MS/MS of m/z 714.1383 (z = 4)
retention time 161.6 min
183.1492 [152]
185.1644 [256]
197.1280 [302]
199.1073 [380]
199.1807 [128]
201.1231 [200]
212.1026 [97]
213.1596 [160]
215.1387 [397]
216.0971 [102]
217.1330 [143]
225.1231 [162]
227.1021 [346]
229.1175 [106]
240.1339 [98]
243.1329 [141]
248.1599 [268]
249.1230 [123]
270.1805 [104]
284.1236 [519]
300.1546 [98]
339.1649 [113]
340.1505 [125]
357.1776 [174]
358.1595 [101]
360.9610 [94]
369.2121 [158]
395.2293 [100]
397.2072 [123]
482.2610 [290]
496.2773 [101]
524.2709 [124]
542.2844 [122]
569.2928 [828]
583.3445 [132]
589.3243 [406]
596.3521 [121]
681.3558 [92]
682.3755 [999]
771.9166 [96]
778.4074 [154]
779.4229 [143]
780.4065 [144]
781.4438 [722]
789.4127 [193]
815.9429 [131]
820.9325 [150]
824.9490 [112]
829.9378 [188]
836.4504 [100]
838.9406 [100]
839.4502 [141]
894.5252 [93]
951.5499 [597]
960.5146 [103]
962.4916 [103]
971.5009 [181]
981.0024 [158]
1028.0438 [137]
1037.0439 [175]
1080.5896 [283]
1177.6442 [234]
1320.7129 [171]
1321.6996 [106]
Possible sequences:
1. EIDLAVHSLKDVPTGTPEGLVISSFTK 0.99
Elemental formula: C128H209N31O42
Calculated monoisotopic mass: 2852.5171 Da
Mass error: +2.4 ppm
Share of listed intensity explained: 78%
Backbone bonds with an ion: 15 of 26
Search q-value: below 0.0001
Source protein: Porphobilinogen deaminase (hemC, Q8KCJ4)
Residues: 73-99
Species: Chlorobaculum tepidum
Measured neutral mass: 2852.524 Da
Stretches of unproven order: E1-I2, L4-A5, V6-H7, S8-V12, P13-T16, T26-K27
Peaks accounted for: 248.1599: y2; 395.2293: y3; 482.2610: y4; 569.2928: y5; 682.3755: y6; 781.4438: y7; 894.5252: y8; 951.5499: y9; 1080.5896: y10; 1177.6442: y11; 589.3243: y11++; 243.1329: b2; 358.1595: b3; 542.2844: b5; 778.4074: b7; 1320.7129: b12; 838.9406: b16++; 1037.0439: b20++; 225.1231: b2-H2O; 340.1505: b3-H2O; 524.2709: b5-H2O; 960.5146: b9-H2O; 779.4229: b15-H2O++; 829.9378: b16-H2O++; 971.5009: b19-H2O++; 1028.0438: b20-H2O++; 215.1387: a2; 185.1644: internal LV-CO; 197.1280: internal VP; 199.1073: internal PT; 201.1231: internal SL; 213.1596: internal LV; 227.1021: internal PE; 229.1175: internal ID; 249.1230: internal FT; 270.1805: internal GLV; 284.1236: internal PEG; 300.1546: internal DLA; 357.1776: internal PTGT; 397.2072: internal PEGL; 496.2773: internal PEGLV

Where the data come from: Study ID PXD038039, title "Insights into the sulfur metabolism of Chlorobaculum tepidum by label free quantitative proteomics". Sample origin: Chlorobaculum tepidum TLS. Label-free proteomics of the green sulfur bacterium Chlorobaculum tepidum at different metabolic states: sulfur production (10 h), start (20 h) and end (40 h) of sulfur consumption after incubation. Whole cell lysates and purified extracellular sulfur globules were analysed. The protease used was trypsin. Precursors were fragmented using HCD.